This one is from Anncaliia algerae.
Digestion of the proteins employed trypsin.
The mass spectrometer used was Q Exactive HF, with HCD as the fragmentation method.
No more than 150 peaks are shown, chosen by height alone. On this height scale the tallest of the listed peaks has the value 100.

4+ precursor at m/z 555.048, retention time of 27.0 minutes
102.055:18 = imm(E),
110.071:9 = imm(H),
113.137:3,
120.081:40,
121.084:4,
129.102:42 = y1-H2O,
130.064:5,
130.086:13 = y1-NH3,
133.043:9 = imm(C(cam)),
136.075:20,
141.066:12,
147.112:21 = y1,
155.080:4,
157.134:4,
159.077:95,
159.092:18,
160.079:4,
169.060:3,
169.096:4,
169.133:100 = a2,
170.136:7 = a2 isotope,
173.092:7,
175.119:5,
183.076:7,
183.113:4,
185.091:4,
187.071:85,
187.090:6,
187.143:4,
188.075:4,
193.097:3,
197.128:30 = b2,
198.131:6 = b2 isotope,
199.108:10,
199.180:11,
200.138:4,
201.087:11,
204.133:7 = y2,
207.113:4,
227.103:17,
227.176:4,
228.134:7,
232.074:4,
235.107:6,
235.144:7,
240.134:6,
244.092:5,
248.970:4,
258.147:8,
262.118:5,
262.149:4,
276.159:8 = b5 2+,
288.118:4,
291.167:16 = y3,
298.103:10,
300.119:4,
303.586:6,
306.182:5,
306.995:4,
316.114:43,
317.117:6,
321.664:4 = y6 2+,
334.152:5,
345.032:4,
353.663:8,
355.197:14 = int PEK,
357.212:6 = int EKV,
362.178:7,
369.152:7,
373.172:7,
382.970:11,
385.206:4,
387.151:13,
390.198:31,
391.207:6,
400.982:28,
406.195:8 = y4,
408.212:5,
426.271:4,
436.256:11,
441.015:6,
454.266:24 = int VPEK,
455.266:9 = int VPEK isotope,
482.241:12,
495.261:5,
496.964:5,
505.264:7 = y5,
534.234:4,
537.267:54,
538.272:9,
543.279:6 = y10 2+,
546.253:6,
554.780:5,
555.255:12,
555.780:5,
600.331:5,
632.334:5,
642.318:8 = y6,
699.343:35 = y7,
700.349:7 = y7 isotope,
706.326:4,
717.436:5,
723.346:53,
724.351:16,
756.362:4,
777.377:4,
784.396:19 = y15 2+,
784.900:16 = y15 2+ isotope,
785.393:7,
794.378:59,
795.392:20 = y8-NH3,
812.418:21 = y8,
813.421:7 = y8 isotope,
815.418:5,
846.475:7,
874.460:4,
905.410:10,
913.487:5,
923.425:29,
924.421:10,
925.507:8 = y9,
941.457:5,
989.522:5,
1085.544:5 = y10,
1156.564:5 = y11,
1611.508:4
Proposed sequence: PVPEKVPSLNAC(+57.02)IIGHVDSGK (prob. 95%)
Modifications: carbamidomethylation on C12 | Monoisotopic mass: 2216.1623 Da | Matched intensity: 33% | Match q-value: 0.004 | Organism: Anncaliia algerae | Precursor neutral mass: 2216.163 Da | Peptide ends: one end was not made by the enzyme